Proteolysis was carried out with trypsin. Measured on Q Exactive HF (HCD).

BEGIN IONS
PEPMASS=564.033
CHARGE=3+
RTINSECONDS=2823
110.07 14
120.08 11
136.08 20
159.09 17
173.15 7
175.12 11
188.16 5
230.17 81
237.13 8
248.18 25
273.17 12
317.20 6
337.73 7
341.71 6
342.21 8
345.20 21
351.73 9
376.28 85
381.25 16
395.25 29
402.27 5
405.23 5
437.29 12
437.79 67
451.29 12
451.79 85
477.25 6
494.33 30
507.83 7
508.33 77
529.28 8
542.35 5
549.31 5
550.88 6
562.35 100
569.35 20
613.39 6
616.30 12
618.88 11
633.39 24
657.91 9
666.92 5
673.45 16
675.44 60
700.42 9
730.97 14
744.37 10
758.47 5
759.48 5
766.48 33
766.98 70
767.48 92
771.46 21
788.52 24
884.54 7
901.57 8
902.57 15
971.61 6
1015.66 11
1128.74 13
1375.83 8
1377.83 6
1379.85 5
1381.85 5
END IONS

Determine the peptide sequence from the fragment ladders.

Precursor record: m/z 564.033 | charge 3+ | neutral mass 1689.077 Da.

Take water plus a proton (19.018) as the start and read the y series from the C-terminus:
y1 376.28: +357.26 = K(+229.16)
y2 562.35: +186.07 = W
y3 675.44: +113.09 = L/I
y4 788.52: +113.08 = L/I
End of the y ladder to MH+: 901.56 = a stretch of undetermined residues

b ions in order from the N-terminus, measured from a proton (1.007):
b1 345.20: +344.19 = D with the terminal +229.16
b(n) 902.57: +557.37 = a stretch of undetermined residues
b(n) 1015.66: +113.09 = L/I
b(n) 1128.74: +113.08 = L/I
Subtract the last b ion from the whole peptide (MH+, less water): 543.33 = a gap (could be K(+229.16) + W, in either order)

The steps fix [TMT6plex]-D<gap 557.37>LLWK[TMT6plex], where a mass stands for residues that they leave open. L stands for leucine or isoleucine, which have the same mass.

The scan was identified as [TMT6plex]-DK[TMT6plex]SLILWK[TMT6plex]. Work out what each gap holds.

557.37 = K[TMT6plex]SL (calculated 557.374)
Calculated mass 1689.080 Da; observed 1689.077 Da.

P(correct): 99%
Peak annotations: 562.35 = y(2), 376.28 = y(1), 451.79 = b(4)²⁺, 230.17 = cleaved tag, 508.33 = b(5)²⁺, 675.44 = y(3), 395.25 = b(3)²⁺, 788.52 = y(4), 345.20 = b(1), 159.09 = immonium W, 673.45 = y(7)²⁺, 902.57 = b(4), 1128.74 = b(6), 273.17 = y(2)-NH3²⁺, 1015.66 = b(5), 351.73 = b(2)²⁺, 657.91 = b(7)²⁺, 971.61 = y(6)-NH3, 317.20 = a(1)